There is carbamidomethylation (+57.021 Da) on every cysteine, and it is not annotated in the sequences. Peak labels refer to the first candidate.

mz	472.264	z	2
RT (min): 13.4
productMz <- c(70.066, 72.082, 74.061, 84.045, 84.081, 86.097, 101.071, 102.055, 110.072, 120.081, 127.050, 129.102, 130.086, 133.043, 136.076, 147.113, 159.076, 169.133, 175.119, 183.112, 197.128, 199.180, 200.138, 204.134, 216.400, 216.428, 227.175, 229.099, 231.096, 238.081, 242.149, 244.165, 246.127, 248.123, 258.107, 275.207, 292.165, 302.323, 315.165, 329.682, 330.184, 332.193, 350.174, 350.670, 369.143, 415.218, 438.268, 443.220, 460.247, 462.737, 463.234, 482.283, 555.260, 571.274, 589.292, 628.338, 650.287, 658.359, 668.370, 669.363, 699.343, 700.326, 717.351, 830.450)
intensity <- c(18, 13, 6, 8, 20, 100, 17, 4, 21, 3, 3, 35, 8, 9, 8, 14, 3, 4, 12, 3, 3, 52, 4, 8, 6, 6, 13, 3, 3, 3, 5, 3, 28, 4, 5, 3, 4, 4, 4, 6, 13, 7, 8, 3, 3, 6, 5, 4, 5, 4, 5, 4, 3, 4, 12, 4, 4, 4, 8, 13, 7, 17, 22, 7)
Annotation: y1+ +K 147.11 | y2+ +G 204.13 | y3+ +Q 332.19 | y4+ +Q 460.25 | y5+ +E 589.29 | y6+ +Q 717.35 | b2+ +LL 227.18 | y1-H2O+ 129.10 | y1-NH3+ 130.09 | y3-NH3+ 315.17 | y4-NH3+ 443.22 | y6-H2O+ 699.34 | y6-NH3+ 700.33 | y6-H2O++ 350.17 | y6-NH3++ 350.67 | a2+ 199.18 | int LQ 242.15 | int QE 258.11 | imm E-H2O 84.05 | imm K-NH3 84.08 | imm L/I 86.10 | imm Q 101.07 | imm E 102.06
Call: LLQEQQGK
Confidence: confident, 99%
Runners-up: n/a
Calculated monoisotopic mass: 942.5134 Da; Matched intensity: 58%; Bonds covered: 6 of 7; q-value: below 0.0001; Observed mass: 942.513 Da; Order not shown by the fragments: none

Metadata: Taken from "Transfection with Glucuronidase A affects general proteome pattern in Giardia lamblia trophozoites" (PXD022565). Origin (species): Giardia duodenalis assemblage B. Sample conditions: strain: WBC6; material: trophozoites; genotype: wild type (untransfected); medium: modified TYI-S-33. The sample was digested using trypsin. Which instrument and fragmentation? Q Exactive HF and HCD.